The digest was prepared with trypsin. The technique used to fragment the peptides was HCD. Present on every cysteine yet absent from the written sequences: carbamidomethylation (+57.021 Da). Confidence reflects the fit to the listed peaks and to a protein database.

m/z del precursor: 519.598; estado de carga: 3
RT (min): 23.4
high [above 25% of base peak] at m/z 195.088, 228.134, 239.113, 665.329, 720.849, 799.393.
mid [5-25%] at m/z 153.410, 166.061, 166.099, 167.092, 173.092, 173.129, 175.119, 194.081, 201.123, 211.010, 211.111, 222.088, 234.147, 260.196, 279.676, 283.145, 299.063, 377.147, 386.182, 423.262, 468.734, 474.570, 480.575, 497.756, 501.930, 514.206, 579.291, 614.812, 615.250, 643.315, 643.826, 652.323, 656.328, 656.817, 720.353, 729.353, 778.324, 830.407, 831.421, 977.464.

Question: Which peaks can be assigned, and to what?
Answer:
175.119,y1 +R
279.676,y4++ +RIN
497.756,y8++
579.291,y9++ +Y
614.812,y10++ +A
665.329,y11++ +T
729.353,y12++ +Q
228.134,b2 +VQ
830.407,y7-NH3
977.464,y8-NH3
656.328,y11-H2O++
656.817,y11-NH3++
720.353,y12-H2O++
720.849,y12-NH3++
211.111,b2-NH3
173.092,int. TA

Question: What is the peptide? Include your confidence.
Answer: VQTAYFSSDRINR - 0.99
Likely also present: THFNDYLK, charge 2, m/z 519.26; its peaks: b2 239.113, y2 260.196, b3 386.182, y3 423.262, b5 615.250, y6 799.393